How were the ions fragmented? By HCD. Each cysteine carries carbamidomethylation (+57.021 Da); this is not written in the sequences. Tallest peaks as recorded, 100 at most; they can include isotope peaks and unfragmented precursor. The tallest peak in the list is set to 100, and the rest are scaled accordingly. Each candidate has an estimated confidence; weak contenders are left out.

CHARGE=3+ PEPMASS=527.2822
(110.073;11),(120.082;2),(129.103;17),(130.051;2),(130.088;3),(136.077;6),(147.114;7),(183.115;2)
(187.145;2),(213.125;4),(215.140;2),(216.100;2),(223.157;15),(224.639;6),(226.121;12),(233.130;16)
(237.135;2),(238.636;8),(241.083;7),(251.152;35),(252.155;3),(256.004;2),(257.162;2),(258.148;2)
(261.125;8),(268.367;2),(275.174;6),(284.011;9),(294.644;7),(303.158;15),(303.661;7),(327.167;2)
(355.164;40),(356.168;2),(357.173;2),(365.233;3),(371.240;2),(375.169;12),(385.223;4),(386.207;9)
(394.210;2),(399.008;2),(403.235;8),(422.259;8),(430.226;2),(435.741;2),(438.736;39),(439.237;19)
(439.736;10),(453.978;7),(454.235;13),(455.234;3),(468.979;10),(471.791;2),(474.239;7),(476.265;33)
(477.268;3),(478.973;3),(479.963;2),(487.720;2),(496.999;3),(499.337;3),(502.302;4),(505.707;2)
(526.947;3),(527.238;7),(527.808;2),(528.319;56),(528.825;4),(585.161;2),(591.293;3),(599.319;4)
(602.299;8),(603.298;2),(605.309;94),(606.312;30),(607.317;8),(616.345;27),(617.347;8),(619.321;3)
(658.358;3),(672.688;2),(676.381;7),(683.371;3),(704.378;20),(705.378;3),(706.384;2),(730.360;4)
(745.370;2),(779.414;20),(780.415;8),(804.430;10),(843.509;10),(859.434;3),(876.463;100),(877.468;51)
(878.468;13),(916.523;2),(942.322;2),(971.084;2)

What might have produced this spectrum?
  HLPQEVPYNVQQK, probability 0.99

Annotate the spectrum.
imm(H) (110.073), y(1)-H2O (129.103), y(1)-NH3 (130.088), imm(Y) (136.077), y(1) (147.114), a(2) (223.157), PQ internal (226.121), PY-CO internal (233.130), b(4)++ (238.636), b(2) (251.152), b(2) isotope (252.155), y(2)-H2O (257.162), y(2)-NH3 (258.148), PY internal (261.125), y(2) (275.174), b(5)-NH3++ (294.644), b(5)++ (303.158), b(5)++ isotope (303.661), PQE internal (355.164), PQE internal isotope (356.168), PYN internal (375.169), y(3)-H2O (385.223), y(3)-NH3 (386.207), y(3) (403.235), y(7)-NH3++ (430.226), y(7)++ (438.736), y(7)++ isotope (439.237), y(7)++ 2nd isotope (439.736), PQEV internal (454.235), PQEV internal isotope (455.234), b(8)-NH3++ (474.239), b(4) (476.265), b(4) isotope (477.268), y(4) (502.302), y(5)-NH3 (599.319), PYNVQ internal (602.299), PYNVQ internal isotope (603.298), b(5) (605.309), b(5) isotope (606.312), b(5) 2nd isotope (607.317), y(5) (616.345), y(5) isotope (617.347), a(6) (676.381), b(6) (704.378), b(6) isotope (705.378), b(6) 2nd isotope (706.384), PYNVQQ internal (730.360), y(6) (779.414), y(6) isotope (780.415), y(7)-NH3 (859.434), y(7) (876.463), y(7) isotope (877.468), y(7) 2nd isotope (878.468)